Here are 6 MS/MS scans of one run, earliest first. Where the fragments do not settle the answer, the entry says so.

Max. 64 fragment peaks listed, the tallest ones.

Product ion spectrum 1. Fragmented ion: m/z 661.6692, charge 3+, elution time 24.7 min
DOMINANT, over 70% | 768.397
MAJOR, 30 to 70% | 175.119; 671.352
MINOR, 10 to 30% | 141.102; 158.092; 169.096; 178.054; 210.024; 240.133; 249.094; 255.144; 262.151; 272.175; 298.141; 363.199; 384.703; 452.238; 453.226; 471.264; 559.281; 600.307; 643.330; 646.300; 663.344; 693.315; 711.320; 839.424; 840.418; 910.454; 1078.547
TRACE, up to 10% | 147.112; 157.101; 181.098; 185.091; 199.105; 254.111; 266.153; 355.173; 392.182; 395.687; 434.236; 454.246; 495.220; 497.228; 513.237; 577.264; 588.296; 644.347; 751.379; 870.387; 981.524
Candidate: GPSPSSPTPPPAAAPAEQAPR, 99%
Modifications: none
Molecular formula: C86H135N25O29
Peak labels: y1 175.119 | y2 272.175 | y4 471.264 | y5 600.307 | y6 671.352 | y7 768.397 | y7²⁺ 384.703 | y8 839.424 | y10 981.524 | y11 1078.547 | b6 513.237 | b8 711.320 | y1-NH3 158.092 | y2-NH3 255.144 | y4-NH3 454.246 | y7-NH3 751.379 | b6-H2O 495.220 | b8-H2O 693.315 | internal-PA-CO 141.102 | internal-PA 169.096 | internal-PT-H2O 181.098 | internal-PS 185.091 | internal-PT 199.105 | internal-PAA 240.133 | internal-PAE 298.141 | internal-PPPAA 434.236

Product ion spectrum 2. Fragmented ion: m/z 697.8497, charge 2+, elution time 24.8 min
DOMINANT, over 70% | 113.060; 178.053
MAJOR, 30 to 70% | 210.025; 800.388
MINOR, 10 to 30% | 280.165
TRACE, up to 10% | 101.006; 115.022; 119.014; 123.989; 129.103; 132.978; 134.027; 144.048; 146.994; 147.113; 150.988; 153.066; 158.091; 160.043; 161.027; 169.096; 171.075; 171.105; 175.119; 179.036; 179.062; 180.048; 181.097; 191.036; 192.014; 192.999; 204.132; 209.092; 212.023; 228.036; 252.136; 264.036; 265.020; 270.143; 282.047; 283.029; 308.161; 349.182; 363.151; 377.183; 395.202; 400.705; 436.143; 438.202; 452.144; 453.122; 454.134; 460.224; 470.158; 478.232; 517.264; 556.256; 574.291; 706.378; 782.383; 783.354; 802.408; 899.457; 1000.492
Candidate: (pyro)-QPVSTVPEGPASSR, 99%
Modifications: cyclisation to pyroglutamate on the N-terminus
Molecular formula: C59H95N17O22
Peak labels: y1 175.119 | y3 349.182 | y5 517.264 | y6 574.291 | y8 800.388 | y8²⁺ 400.705 | y9 899.457 | y10 1000.492 | b2 209.092 | b3 308.161 | y1-NH3 158.091 | y8-H2O 782.383 | y8-NH3 783.354 | b4-H2O 377.183 | b5-H2O 478.232 | a2 181.097 | a3 280.165

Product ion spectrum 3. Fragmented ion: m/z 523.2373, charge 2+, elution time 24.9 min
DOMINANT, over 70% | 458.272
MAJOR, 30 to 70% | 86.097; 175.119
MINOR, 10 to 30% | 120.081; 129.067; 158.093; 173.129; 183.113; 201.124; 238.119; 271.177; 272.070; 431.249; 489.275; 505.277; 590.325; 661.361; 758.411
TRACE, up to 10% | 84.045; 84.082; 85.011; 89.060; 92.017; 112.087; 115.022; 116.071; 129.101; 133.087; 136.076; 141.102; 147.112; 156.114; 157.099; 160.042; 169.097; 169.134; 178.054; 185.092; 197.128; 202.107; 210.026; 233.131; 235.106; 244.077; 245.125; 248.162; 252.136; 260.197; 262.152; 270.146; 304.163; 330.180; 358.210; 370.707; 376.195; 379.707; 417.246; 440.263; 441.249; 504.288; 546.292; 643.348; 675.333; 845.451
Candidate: (pyro)-QC(cam)VEEIER, 99%
Modifications: cyclisation to pyroglutamate on the N-terminus and carbamidomethylation on C2
Molecular formula: C42H68N12O17S
Peak labels: y1 175.119 | y2 304.163 | y3 417.246 | y4 546.292 | y5 675.333 | b2 272.070 | y1-NH3 158.093 | a1 84.045 | a2 244.077 | imm L/I 86.097 | imm R-NH3 112.087
Likely interfering peptide: LSSPATLNSR, 2+, precursor 523.29. Ions: b2 201.124 | y2 262.152 | y3 376.195 | y5 590.325 | y6 661.361 | y8 845.451

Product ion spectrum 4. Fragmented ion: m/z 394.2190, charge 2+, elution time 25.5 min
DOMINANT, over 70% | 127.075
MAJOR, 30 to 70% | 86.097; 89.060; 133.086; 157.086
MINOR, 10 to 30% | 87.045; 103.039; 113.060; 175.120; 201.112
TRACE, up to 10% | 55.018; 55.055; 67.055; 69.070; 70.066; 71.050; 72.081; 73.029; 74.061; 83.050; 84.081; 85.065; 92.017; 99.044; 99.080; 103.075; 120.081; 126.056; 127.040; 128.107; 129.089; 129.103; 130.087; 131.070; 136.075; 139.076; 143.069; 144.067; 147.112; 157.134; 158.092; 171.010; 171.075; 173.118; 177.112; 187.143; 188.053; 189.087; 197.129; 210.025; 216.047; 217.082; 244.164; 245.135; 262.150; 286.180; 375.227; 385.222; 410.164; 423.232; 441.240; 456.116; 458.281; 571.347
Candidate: STLTTHK, 65%
Peak labels: y1 147.112 | y3 385.222 | b2 189.087 | y1-H2O 129.103 | y1-NH3 130.087 | b2-H2O 171.075 | imm T 74.061 | imm K-NH3 84.081 | imm L/I 86.097

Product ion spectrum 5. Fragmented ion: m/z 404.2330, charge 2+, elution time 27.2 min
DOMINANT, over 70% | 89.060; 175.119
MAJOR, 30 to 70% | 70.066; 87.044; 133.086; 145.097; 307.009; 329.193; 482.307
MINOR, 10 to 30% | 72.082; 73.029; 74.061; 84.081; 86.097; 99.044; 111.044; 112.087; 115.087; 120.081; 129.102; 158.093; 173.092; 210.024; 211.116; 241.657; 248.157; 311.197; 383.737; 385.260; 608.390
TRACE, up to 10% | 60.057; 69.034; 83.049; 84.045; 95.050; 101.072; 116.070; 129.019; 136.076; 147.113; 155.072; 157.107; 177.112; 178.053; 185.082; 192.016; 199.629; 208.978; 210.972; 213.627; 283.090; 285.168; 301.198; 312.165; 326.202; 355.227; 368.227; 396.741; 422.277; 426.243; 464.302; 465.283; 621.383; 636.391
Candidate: RQPPGPR, 80%
Peak labels: y1 175.119 | y3 329.193 | y4 426.243 | y4²⁺ 213.627 | b2 285.168 | y1-H2O 157.107 | y1-NH3 158.093 | y3-NH3 312.165 | imm P 70.066 | imm Q-NH3 84.045 | imm Q 101.072 | imm R-NH3 112.087

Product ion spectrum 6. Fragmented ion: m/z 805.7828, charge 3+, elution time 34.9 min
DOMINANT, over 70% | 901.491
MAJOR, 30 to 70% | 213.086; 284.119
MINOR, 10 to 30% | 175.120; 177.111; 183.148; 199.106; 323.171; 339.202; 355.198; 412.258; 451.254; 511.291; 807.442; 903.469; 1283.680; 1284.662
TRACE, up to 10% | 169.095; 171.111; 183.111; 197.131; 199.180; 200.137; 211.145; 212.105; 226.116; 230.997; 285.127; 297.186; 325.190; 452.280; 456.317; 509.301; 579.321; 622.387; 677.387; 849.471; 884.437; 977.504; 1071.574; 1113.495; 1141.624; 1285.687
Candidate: APGVSVPLQLGLPDAVPPQYGALR, 90%
Modifications: none
Molecular formula: C111H179N29O31
Peak labels: y1 175.120 | y5 579.321 | y8 901.491 | y8²⁺ 451.254 | y10 1071.574 | y12 1283.680 | b2 169.095 | b3 226.116 | b4 325.190 | b6 511.291 | b9 849.471 | internal-PPQ 323.171 | internal-PLQ 339.202 | internal-LQLG 412.258

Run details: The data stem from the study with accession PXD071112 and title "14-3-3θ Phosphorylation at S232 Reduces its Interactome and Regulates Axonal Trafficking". The sample under study is from Mus musculus. Experimental condition: material: cerebral cortex; genotype: Cre control; sex: female; time: 3 months of age; extract: anti-14-3-3θ immunoprecipitation. Enzyme used for proteolysis: trypsin. Precursors were fragmented using HCD; instrument: LTQ Orbitrap Velos.